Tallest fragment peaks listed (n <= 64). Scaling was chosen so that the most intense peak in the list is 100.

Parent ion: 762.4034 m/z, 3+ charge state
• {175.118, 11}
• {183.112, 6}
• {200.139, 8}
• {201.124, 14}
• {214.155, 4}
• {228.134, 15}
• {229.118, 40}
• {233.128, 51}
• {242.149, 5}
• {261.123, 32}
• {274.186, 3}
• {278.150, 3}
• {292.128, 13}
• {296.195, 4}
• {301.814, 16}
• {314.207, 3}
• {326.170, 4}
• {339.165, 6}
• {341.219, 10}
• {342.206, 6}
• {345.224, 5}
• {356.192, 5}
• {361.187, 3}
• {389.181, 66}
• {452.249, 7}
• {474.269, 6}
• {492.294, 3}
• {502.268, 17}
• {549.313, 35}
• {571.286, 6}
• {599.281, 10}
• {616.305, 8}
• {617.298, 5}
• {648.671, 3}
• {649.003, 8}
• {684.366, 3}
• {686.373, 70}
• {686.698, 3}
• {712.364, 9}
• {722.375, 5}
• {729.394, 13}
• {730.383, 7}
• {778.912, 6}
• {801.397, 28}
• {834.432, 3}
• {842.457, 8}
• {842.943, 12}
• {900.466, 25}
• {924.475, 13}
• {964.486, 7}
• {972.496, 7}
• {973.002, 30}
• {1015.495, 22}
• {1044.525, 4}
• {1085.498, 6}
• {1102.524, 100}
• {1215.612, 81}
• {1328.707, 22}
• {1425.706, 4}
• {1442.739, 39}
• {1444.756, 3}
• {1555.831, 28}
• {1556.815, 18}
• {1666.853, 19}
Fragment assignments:
- y1+, 175.118
- internal-IN-CO, 200.139
- a2+, 201.124
- internal-QI-CO, 214.155
- internal-IN, 228.134
- b2+, 229.118
- internal-PY-CO, 233.128
- internal-QI, 242.149
- internal-PY, 261.123
- y2+, 274.186
- internal-YQ, 292.128
- a3+, 314.207
- internal-DIP, 326.170
- internal-INL, 341.219
- b3+, 342.206
- y3+, 345.224
- internal-QIN, 356.192
- internal-PYQ, 389.181
- y4+, 492.294
- internal-IPYQ, 502.268
- y5+, 549.313
- internal-PYQIN, 616.305
- y17+++, 648.671
- y6+, 686.373
- b6-H2O+, 712.364
- internal-PYQINL, 729.394
- b6+, 730.383
- y7+, 801.397
- y15++, 842.457
- y8+, 900.466
- y17++, 972.496
- y9+, 1015.495
- y10-NH3+, 1085.498
- y10+, 1102.524
- y11+, 1215.612
- y12+, 1328.707
- y13-NH3+, 1425.706
- y13+, 1442.739
- y14+, 1555.831
- y15-NH3+, 1666.853
ID: LDIPYQINLLSDVDHGFAVR
Chance of being right: 0.99
Chemical formula: C104H161N27O31
Backbone bonds with an ion: 17 of 19
Protein match: Dienelactone hydrolase domain-containing protein (SMACR_09573, A0A8S8Z9P7)
Observed mass: 2284.188 Da

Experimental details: The specimen is from Sordaria macrospora. Sample conditions: strain: R19027 (wild type); genotype: wild type; genome: PRJNA391581; material: mycelium; time: 7 days; medium: BMM liquid medium; method: trypsin digestion, pH 8. The peptides come from proteins digested with trypsin.